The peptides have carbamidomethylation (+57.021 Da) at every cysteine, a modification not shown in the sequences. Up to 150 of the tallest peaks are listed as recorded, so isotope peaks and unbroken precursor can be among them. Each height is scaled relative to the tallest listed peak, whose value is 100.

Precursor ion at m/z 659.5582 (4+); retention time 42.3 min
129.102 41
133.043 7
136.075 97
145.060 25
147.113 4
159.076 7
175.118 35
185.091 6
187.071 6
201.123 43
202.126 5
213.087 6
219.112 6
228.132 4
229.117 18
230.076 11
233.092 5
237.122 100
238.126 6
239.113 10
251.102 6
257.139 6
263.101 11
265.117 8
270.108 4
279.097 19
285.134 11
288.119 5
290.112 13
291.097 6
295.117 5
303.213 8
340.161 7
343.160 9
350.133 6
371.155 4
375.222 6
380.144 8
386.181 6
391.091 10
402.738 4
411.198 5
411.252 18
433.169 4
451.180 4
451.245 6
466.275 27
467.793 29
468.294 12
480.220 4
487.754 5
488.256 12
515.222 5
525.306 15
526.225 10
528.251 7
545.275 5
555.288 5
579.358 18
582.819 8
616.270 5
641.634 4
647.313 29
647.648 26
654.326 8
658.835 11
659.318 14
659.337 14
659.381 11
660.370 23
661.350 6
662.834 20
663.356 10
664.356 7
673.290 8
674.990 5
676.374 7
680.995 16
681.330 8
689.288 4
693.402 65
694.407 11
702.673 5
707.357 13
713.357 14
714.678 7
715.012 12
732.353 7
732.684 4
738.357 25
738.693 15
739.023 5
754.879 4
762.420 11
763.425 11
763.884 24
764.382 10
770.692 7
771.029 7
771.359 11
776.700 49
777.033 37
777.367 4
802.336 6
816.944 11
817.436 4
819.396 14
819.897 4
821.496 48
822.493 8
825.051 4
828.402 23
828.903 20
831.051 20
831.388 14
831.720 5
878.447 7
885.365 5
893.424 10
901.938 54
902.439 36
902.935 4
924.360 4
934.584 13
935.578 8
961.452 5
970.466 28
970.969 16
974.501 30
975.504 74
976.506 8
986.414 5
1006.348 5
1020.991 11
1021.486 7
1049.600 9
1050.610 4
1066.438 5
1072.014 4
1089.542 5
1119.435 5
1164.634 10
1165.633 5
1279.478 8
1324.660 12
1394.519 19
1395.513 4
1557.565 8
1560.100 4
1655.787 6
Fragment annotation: 175.118 y1+ +R | 303.213 y2+ +K | 466.275 y3+ +Y | 579.358 y4+ +I | 693.402 y5+ +N | 821.496 y6+ +K | 411.252 y6++ | 934.584 y7+ +I | 467.793 y7++ | 1049.600 y8+ +D | 525.306 y8++ | 1164.634 y9+ +D | 582.819 y9++ | 1324.660 y10+ +C | 662.834 y10++ | 713.357 y11++ +T | 763.884 y12++ +T | 1655.787 y13+ +E | 828.402 y13++ | 901.938 y14++ +F | 970.466 y15++ +H | 647.313 y15+++ | 1020.991 y16++ +T | 680.995 y16+++ | 714.678 y17+++ +T | 738.357 y18+++ +A | 776.700 y19+++ +D | 831.051 y20+++ +Y | 145.060 b1+ +[Carbamyl]-T | 676.374 y5-NH3+ | 402.738 y6-NH3++ | 654.326 y10-NH3++ | 754.879 y12-H2O++ | 819.396 y13-H2O++ | 893.424 y14-NH3++ | 961.452 y15-H2O++ | 290.112 b2-H2O+ | 159.076 internal DA-CO | 187.071 internal DA | 201.123 internal DI-CO | 228.132 internal NI | 229.117 internal DI | 239.113 internal TH | 251.102 internal YD-CO | 257.139 internal HF-CO | 270.108 internal DAT-H2O | 279.097 internal YD | 285.134 internal HF | 288.119 internal DAT | 340.161 internal TTH | 350.133 internal YDA | 386.181 internal THF | 391.091 internal CDD | 411.198 internal ATTH | 451.180 internal YDAT | 515.222 internal THFE | 133.043 immonium C(cam) | 136.075 immonium Y | 202.126 internal DI-CO isotope | 468.294 y7++ isotope | 647.648 y15+++ isotope | 681.330 y16+++ isotope | 694.407 y5+ isotope | 715.012 y17+++ isotope | 738.693 y18+++ isotope | 739.023 y18+++ 2nd isotope | 764.382 y12++ isotope | 777.033 y19+++ isotope | 777.367 y19+++ 2nd isotope | 819.897 y13-H2O++ isotope | 822.493 y6+ isotope | 828.903 y13++ isotope | 831.388 y20+++ isotope | 831.720 y20+++ 2nd isotope | 902.439 y14++ isotope | 902.935 y14++ 2nd isotope | 970.969 y15++ isotope | 1021.486 y16++ isotope | 1050.610 y8+ isotope | 1165.633 y9+ isotope
Assignment: [Carbamyl]-TYDATTHFETTCDDIKNIYKR
Estimated confidence: confident, 99%
Runners-up: none in contention
Share of listed intensity explained: 64% | Stretches of unproven order: none

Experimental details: The sample was prepared from Homo sapiens. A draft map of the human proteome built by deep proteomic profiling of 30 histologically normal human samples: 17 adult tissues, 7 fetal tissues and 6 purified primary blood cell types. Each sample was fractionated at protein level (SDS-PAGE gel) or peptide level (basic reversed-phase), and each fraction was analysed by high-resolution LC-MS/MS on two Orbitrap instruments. Recorded for this sample: clinical group: histologically normal; time: fetal; material: testis; extract: basic reversed-phase peptide fractionation; method: basic reversed-phase fractionation, LTQ Orbitrap Elite; fraction: 14. Digestion of the proteins employed trypsin. Ion dissociation was performed by HCD.